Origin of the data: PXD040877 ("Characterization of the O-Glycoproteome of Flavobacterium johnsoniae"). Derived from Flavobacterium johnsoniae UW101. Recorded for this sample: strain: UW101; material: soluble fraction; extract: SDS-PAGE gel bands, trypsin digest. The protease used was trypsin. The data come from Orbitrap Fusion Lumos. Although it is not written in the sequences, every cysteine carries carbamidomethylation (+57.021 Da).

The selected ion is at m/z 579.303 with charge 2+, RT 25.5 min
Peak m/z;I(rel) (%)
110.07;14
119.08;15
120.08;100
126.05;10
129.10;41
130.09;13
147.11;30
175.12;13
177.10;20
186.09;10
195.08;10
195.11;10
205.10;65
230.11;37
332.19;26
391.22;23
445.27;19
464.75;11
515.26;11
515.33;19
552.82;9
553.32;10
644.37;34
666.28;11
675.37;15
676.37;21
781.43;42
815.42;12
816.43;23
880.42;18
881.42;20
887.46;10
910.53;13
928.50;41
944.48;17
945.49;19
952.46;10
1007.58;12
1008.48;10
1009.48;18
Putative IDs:
1. TQFHELLNR, very strong
Modified residues: none; From protein: tRNA modification GTPase MnmE (mnmE, A5FGE0); Position in protein: 192-200; Observed mass: 1156.591 Da; Order not fixed by the main ion series: T1-Q2, L6-N8
Fragment assignments: {"120.08": "imm(F)", "781.43": "y_6", "928.50": "y_7", "230.11": "b_2", "644.37": "y_5", "391.22": "y_6++", "515.33": "y_4", "110.07": "imm(H)", "175.12": "y_1", "464.75": "y_7++"}